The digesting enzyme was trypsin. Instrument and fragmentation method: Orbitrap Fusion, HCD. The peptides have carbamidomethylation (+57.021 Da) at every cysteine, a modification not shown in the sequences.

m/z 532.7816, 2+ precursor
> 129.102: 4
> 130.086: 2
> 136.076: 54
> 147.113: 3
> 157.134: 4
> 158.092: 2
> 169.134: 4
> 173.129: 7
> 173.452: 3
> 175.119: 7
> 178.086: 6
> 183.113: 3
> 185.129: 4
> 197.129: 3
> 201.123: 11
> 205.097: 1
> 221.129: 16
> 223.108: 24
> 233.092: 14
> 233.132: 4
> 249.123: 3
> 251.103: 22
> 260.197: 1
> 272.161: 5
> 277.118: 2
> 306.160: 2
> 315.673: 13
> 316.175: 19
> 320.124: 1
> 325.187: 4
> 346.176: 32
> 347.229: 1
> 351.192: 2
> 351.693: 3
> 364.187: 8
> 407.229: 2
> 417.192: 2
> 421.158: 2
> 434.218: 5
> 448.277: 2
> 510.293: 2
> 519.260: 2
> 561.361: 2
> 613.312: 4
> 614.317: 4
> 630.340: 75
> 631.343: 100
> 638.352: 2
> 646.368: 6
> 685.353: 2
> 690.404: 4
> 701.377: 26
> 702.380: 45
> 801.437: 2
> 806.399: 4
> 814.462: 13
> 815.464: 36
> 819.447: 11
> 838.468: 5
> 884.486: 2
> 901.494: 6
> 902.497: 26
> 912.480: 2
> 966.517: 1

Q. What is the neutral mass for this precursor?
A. 1063.549 Da, from (m/z − 1.00728) × 2.

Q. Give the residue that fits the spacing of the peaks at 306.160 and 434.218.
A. Gap 128.058: glutamine (Q), residue mass 128.059.

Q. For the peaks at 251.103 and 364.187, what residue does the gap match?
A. Gap of 113.084 observed, consistent with residue mass 113.084 for leucine or isoleucine (L/I).

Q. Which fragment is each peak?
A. y1 +R = 175.119 | y2 +M = 306.160 | y3 +Q = 434.218 | y5 +PV = 630.340 | y5 2+ = 315.673 | y6 +A = 701.377 | y6 2+ = 351.192 | y7 +L = 814.462 | y8 +S = 901.494 | b2 +YS = 251.103 | b3 +L = 364.187 | b6 +APV = 631.343 | y1-NH3 = 158.092 | y3-NH3 = 417.192 | y5-NH3 = 613.312 | b2-H2O = 233.092 | b3-H2O = 346.176 | a2 = 223.108 | internal LA-CO = 157.134 | internal PV-CO = 169.134 | internal SL-CO = 173.129 | internal SL-H2O = 183.113 | internal LA = 185.129 | internal PV = 197.129 | internal SL = 201.123 | internal SLA = 272.161 | internal PVQ = 325.187 | Imm-Y = 136.076

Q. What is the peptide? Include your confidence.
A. YSLAPVQMR [0.99]

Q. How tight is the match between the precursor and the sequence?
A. theoretical_mz=532.7815; error=+0.2 ppm.